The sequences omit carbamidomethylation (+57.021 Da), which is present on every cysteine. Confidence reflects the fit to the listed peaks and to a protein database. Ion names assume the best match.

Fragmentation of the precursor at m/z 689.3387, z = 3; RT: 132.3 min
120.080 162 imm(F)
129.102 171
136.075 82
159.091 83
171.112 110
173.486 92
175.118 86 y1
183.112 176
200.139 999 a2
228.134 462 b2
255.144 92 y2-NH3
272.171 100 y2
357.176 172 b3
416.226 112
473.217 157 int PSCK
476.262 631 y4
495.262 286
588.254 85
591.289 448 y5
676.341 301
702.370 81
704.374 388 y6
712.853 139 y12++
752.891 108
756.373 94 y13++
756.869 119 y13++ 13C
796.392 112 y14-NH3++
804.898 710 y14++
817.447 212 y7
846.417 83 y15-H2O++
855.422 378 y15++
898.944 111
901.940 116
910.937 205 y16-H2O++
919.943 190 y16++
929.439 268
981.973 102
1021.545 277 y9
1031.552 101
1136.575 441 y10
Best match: NLETPSCKN[Deamidated]GFLLDGFPR
Estimated confidence: 99%
Elemental formula: C91H140N24O29S | Intensity explained: 74% | From protein: Adenylate kinase 2, mitochondrial (Ak2, Q9WTP6) | Location: 86-103 | Protein's organism: Mus musculus | Measured neutral mass: 2064.994 Da | Residues the ladder does not order: N1-L2, C7-K8, G10-F11, G15-F16

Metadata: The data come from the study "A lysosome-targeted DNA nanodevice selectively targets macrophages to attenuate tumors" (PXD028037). Source organism: Mus musculus. Protease used: trypsin. Instrument = Orbitrap Fusion Lumos; fragmentation = HCD.